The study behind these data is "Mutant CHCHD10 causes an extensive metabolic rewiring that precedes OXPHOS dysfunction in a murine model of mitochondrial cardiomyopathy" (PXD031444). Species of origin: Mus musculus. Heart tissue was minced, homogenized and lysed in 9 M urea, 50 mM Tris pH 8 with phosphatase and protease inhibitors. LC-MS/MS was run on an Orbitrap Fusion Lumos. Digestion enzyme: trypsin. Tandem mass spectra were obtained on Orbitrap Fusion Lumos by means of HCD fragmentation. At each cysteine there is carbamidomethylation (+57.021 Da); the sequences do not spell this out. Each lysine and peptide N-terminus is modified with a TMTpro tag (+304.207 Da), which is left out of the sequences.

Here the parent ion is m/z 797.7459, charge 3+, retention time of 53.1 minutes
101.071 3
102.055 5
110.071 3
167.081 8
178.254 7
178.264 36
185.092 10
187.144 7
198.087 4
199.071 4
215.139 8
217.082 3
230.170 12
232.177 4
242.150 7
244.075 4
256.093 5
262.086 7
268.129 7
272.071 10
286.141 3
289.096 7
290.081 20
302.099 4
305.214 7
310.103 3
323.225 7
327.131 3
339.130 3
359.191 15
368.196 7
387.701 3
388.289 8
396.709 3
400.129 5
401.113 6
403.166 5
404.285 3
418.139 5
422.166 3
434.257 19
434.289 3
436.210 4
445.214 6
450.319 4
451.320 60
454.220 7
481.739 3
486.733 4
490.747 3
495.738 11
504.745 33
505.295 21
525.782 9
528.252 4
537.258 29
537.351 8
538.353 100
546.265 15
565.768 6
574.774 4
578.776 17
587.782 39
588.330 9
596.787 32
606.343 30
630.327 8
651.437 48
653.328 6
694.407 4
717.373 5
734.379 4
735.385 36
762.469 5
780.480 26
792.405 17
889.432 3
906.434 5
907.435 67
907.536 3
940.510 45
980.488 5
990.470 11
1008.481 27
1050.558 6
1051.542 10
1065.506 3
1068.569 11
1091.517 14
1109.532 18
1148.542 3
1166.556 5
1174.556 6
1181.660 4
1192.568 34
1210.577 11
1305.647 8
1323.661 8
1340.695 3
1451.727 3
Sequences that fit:
1. EATEGDTTTLQCELSK: 0.99
PTMs: only the fixed ones; Elemental formula: C87[13C]14H169N21[15N]4O38S; Precursor mass error: +1.1 ppm; Matched intensity: 64%; Backbone bonds with an ion: 15 of 15; Protein's organism: Mus musculus; Precursor neutral mass: 2390.216 Da; Order not fixed by the main ion series: none
Ions assigned: 101.07 is imm. Q, 102.06 is imm. E, 187.14 is int(TL-CO), 199.07 is int(DT-H2O), 215.14 is int(TL), 217.08 is int(DT), 242.15 is int(LQ), 262.09 is int(CE-CO), 272.07 is int(CE-H2O), 289.10 is int(QC), 290.08 is int(CE), 302.10 is int(EGD), 305.21 is cleaved tag, 400.13 is int(QCE-H2O), 403.17 is int(CEL), 418.14 is int(QCE), 434.26 is b1, 434.29 is y1-NH3, 451.32 is y1, 505.30 is b2, 525.78 is y6-H2O^2+, 538.35 is y2, 588.33 is b3-H2O, 606.34 is b3, 651.44 is y3, 653.33 is y15^3+, 717.37 is b4-H2O, 735.39 is b4, 762.47 is y4-H2O, 780.48 is y4, 792.41 is b5, 889.43 is b6-H2O, 907.44 is b6, 940.51 is y5, 980.49 is a7, 990.47 is b7-H2O, 1008.48 is b7, 1050.56 is y6-H2O, 1051.54 is y6-NH3, 1068.57 is y6, 1091.52 is b8-H2O, 1109.53 is b8, 1181.66 is y7, 1192.57 is b9-H2O, 1210.58 is b9, 1305.65 is b10-H2O, 1323.66 is b10, 1451.73 is b11